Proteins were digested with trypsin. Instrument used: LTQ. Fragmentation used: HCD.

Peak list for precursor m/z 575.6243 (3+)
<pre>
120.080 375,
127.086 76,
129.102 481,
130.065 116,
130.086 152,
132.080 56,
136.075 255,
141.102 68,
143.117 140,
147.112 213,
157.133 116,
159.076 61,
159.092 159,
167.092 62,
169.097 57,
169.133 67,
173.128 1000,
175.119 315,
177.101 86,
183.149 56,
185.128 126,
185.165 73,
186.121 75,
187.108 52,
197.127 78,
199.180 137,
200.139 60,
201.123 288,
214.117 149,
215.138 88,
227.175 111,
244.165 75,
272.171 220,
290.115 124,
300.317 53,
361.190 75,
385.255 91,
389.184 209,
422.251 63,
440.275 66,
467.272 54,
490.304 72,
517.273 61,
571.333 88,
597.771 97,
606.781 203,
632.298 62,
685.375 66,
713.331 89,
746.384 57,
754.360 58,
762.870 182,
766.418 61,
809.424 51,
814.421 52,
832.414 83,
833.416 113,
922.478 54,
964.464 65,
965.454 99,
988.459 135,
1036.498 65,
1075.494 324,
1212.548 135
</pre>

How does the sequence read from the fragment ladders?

Neutral mass 1723.851 Da (precursor m/z 575.6243, 3+).

y ladder from the C-terminus, baseline water + proton = 19.018:
y1 175.119: +156.101 = R
y2 272.171: +97.052 = P
y3 385.255: +113.084 = L/I
y4 571.333: +186.078 = W
y5 685.375: +114.042 = N
y6 814.421: +129.046 = E
y(n) 988.459: +174.038 = an unresolved gap
y(n) 1075.494: +87.035 = S
y(n) 1212.548: +137.054 = H
Last y ion to MH+: 512.31 = an unresolved gap

Sequence with mass gaps: [gap 512.31]HS[gap 174.038]ENWLPR. Mass does not tell L from I, so L stands for either.

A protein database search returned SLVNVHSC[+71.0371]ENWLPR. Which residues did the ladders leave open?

512.31 Da is SLVNV, whose residues add up to 512.296.
174.038 Da is C[+71.0371], whose residues add up to 174.046.
Total: 1723.846 Da calculated, 1723.851 Da from the precursor.

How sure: 90%
Assignments:
imm(W): 159.092
a2: 173.128
y1: 175.119
internal-VN-CO: 186.121
b2: 201.123
internal-VN: 214.117
y2: 272.171
y3: 385.255
y4: 571.333
y9-H2O 2+: 597.771
y9 2+: 606.781
y5: 685.375
y11 2+: 713.331
y12-NH3 2+: 754.360
y12 2+: 762.870
y6: 814.421
y7: 988.459
y8: 1075.494
y9: 1212.548